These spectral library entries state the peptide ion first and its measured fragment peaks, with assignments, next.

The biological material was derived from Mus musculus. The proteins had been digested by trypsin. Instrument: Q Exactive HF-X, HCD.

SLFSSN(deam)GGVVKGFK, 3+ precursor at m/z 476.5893
120.081	100	imm(F)
129.102	43	y1-H2O+
136.076	20	?
147.113	20	y1+
173.129	99	a2+
187.144	20	?
201.124	25	b2+
207.113	19	internal FS-CO
213.123	26	?
221.129	17	?
233.165	13	?
235.107	11	internal FS
309.155	6	?
341.206	11	?
345.226	5	?
351.203	7	y3+
396.243	5	y8++
440.195	8	?
453.756	11	y9++
479.299	7	y4+
485.267	7	?
497.274	11	y10++
518.296	3	?
540.786	11	y11++
578.376	7	?
589.315	5	?
596.316	5	?
605.291	3	?
614.325	5	y12++
623.341	3	?
652.308	3	?
664.823	3	?
681.402	3	?
701.391	4	?
702.397	10	?
709.398	6	?
734.457	4	y7+
736.430	5	?
791.477	8	y8+
803.428	7	?
837.422	1	?
838.381	1	?
889.487	1	y9-NH3+
891.494	1	?
906.505	12	y9+
931.518	3	?
969.541	2	?
993.534	9	y10+
1080.560	4	y11+
Match confidence: 99%